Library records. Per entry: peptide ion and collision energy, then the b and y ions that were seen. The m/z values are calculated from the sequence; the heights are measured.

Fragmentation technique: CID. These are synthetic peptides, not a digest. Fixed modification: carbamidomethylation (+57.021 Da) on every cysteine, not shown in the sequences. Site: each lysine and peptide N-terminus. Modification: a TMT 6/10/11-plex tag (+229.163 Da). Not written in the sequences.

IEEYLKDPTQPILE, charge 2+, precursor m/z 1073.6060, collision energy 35
343.254	2	b1
471.281	11	y4
472.297	7	b2
599.340	2	y5
601.339	7	b3
675.389	83	b7(2+)
723.916	1	b8(2+)
764.403	7	b4
774.440	11	b9(2+)
797.440	15	y7
838.469	100	b10(2+)
877.487	10	b5
886.995	20	b11(2+)
912.467	3	y8
943.537	89	b12(2+)
1000.079	45	b13(2+)
1234.745	17	b6
1269.725	6	y9
1349.772	73	b7
1382.809	3	y10
1545.873	3	y11
1547.872	4	b9
1674.915	2	y12
1675.931	17	b10
1803.958	2	y13

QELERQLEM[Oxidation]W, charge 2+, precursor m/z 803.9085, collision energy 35
487.271	29	b2
563.825	14	b7(2+)
628.346	100	b8(2+)
701.864	86	b9(2+)
722.318	14	y5
729.398	43	b4
1255.684	14	b8

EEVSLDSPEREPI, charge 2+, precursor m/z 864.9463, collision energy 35
359.213	6	b1
414.217	6	y7(2+)
488.255	14	b2
514.298	8	y4
587.324	11	b3
643.341	6	y5
674.356	8	b4
686.351	14	b10(2+)
740.394	6	y6
750.873	44	b11(2+)
787.440	14	b5
799.399	31	b12(2+)
827.426	100	y7
902.467	94	b6
942.453	6	y8
989.499	6	b7
1055.537	3	y9
1142.569	8	y10
1215.594	6	b9
1241.637	6	y11
1370.680	6	y12
1371.695	3	b10

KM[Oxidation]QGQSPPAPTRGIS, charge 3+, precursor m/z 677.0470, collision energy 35
448.253	50	y9(2+)
524.305	50	b5(2+)
567.821	100	b6(2+)
630.357	25	y6
700.392	50	b9(2+)
798.447	50	y8
799.442	25	b11(2+)
895.500	100	y9
906.004	25	b13(2+)
982.532	25	y10